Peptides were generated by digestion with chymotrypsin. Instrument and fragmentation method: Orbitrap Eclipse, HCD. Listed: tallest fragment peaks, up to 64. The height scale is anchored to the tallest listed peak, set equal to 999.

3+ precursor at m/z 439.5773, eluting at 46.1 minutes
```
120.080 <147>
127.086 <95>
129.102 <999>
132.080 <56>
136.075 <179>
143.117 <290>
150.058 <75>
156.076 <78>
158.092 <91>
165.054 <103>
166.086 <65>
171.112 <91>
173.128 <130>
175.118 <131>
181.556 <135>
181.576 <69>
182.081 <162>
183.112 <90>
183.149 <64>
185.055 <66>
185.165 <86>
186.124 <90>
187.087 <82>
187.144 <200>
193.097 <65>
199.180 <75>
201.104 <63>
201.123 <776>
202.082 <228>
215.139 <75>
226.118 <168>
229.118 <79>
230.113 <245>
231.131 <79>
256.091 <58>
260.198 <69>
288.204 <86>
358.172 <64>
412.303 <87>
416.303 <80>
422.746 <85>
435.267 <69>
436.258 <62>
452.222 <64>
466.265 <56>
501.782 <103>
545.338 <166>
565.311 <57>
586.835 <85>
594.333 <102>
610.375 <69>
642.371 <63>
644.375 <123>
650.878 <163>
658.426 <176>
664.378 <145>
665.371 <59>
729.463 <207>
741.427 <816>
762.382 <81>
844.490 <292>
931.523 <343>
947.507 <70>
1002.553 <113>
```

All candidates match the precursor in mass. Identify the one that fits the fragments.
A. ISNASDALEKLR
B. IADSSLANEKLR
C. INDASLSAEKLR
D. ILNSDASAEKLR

ISNASDALEKLR (A). Counting the matched b and y ions gives 13 for A, 4 for B, 4 for C and 4 for D.

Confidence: 99%
Peaks accounted for: [(158.092, "y1-NH3"), (173.128, "a2"), (175.118, "y1"), (183.112, "b2-H2O"), (201.123, "b2"), (288.204, "y2"), (416.303, "y3"), (422.746, "y7²⁺"), (466.265, "y8²⁺"), (501.782, "y9²⁺"), (545.338, "y4"), (658.426, "y5"), (729.463, "y6"), (844.490, "y7"), (931.523, "y8"), (1002.553, "y9")]